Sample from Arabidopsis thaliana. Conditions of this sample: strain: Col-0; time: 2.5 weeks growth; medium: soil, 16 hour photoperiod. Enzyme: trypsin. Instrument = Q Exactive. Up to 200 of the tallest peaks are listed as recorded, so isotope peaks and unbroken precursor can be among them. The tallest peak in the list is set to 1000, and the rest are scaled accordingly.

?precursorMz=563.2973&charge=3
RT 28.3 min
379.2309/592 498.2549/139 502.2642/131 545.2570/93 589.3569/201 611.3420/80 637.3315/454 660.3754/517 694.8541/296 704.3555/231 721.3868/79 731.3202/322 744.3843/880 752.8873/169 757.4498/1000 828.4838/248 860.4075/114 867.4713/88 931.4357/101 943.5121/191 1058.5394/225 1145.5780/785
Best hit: TVVDKSDDAPAETVLK
How sure: firm, 99%
Modified residues: none | Molecular formula: C72H122N18O28 | Error: +1.5 ppm | Explained intensity: 77% | Precursor neutral mass: 1686.870 Da
Identified fragments:
757.4498 → y7
744.3843 → y14²⁺
1145.5780 → y11
379.2309 → y7²⁺
637.3315 → y12²⁺
694.8541 → y13²⁺
828.4838 → y8
1058.5394 → y10
589.3569 → y5
943.5121 → y9
498.2549 → internal-PAETV
860.4075 → b8
931.4357 → b9
611.3420 → internal-PAETVL